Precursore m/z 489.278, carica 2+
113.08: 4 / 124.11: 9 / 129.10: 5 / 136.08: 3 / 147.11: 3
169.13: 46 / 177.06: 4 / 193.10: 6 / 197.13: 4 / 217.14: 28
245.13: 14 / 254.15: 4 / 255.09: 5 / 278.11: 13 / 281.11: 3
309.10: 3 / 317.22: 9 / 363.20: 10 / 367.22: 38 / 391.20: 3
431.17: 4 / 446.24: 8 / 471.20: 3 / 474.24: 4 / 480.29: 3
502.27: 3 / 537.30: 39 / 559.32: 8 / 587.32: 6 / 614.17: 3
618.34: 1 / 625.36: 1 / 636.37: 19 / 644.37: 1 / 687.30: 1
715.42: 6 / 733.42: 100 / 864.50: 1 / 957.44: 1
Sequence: LMPVGYGIK (0.99)
Modifications: none
Formula: C46H76N10O11S
Explained intensity: 66%
Bond coverage: 6 of 8
Precursor neutral mass: 976.541 Da
Order not fixed by the main ion series: L1-M2, G7-I8
Fragment annotation:
- 136.08: Y immonium
- 147.11: y1
- 217.14: a2
- 245.13: b2
- 278.11: int(GYG)
- 317.22: y3
- 367.22: y7 2+
- 391.20: int(GYGI)
- 474.24: int(PVGYG)
- 480.29: y4
- 537.30: y5
- 587.32: int(PVGYGI)
- 636.37: y6
- 733.42: y7

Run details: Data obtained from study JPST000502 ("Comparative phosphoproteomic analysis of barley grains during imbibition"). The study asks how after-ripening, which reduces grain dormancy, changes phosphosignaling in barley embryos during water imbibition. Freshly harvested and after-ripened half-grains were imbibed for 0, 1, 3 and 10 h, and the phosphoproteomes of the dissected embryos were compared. Sample conditions: organism: Hordeum vulgare; strain: Golden Promise; material: embryo; extract: phosphopeptide enrichment (HAMMOC, titania). enzyme=trypsin. Analysis was carried out on TripleTOF 5600.